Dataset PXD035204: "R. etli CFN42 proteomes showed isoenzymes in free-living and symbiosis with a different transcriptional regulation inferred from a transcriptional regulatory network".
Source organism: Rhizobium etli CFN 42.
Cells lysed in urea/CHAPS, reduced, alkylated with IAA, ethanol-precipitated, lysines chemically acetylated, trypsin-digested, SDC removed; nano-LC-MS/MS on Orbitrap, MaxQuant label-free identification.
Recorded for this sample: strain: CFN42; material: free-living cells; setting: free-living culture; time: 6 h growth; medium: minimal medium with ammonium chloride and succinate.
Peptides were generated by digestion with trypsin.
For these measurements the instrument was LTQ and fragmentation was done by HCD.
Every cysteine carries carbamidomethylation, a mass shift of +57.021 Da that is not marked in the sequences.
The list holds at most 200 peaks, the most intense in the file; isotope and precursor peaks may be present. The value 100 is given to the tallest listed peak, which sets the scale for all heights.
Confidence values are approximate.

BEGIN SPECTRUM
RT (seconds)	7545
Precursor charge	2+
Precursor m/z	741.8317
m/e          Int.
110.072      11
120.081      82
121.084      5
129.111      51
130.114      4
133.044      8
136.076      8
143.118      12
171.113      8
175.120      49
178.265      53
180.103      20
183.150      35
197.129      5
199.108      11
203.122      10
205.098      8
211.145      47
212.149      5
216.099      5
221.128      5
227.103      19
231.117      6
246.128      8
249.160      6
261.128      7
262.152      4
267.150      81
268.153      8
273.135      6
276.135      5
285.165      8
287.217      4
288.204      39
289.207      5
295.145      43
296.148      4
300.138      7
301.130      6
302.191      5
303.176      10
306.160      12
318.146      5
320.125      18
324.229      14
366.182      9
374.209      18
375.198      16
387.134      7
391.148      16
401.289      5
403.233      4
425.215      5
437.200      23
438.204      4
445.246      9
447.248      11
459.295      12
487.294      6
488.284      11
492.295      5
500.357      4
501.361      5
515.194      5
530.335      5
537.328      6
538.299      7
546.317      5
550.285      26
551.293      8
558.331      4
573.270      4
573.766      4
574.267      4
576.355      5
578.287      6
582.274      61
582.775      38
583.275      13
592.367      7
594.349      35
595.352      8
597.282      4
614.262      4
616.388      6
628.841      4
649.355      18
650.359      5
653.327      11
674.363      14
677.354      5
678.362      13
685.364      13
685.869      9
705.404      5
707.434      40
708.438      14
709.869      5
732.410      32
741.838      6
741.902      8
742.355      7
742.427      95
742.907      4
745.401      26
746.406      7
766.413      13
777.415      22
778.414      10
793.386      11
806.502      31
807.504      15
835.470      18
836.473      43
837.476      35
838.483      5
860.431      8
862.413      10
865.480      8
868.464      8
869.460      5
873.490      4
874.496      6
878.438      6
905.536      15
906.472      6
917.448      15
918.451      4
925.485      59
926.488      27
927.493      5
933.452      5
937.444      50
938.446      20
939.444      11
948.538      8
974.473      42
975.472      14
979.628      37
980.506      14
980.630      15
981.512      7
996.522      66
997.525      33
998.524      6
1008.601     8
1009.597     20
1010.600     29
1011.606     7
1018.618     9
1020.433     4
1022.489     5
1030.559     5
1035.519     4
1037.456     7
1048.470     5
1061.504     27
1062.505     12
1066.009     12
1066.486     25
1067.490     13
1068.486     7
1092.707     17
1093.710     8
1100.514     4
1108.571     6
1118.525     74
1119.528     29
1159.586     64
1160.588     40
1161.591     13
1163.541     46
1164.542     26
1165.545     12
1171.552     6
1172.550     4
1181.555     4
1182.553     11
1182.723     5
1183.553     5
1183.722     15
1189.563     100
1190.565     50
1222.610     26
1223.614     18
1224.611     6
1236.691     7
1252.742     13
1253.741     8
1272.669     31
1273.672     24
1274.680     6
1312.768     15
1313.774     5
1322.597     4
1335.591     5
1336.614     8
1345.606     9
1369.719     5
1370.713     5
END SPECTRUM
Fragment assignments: y1 175.120 | y2 306.160 | y3 437.200 | y4 550.285 | y5 649.355 | y6 777.415 | y7 937.444 | y8 1066.486 | y9 1163.541 | y9 2+ 582.274 | y11 1335.591 | b2 205.098 | b3 320.125 | y8-H2O 1048.470 | y9-H2O 2+ 573.270 | y9-NH3 2+ 573.766 | precursor 2+ 741.838 | imm(F) 120.081 | imm(C(cam)) 133.044 | imm(F) iso1 121.084 | y3 iso1 438.204 | y4 iso1 551.293 | y9-NH3 2+ iso1 574.267 | y9 2+ iso1 582.775 | y9 2+ iso2 583.275 | y5 iso1 650.359 | y6 iso1 778.414 | y7 iso1 938.446 | y7 iso2 939.444 | y8 iso1 1067.490 | y8 iso2 1068.486 | y9 iso1 1164.542 | y9 iso2 1165.545
First choice: FGDPECQVLMMR
Match probability: 99%
Next best: n/a
Chemical formula: C62H99N17O19S3 | Mass error: +1.6 ppm | Bonds covered: 11 of 11 | Precursor neutral mass: 1481.649 Da
Probably mixed in: FFAGSGGDAWIAER, 2+, precursor 742.35. Ions: b2 295.145 | b3 366.182 | y3 375.198 | y4 488.284 | y5 674.363 | y6 745.401 | y7 860.431 | y8 917.448 | y9 974.473 | y10 1061.504 | y11 1118.525 | y12 1189.563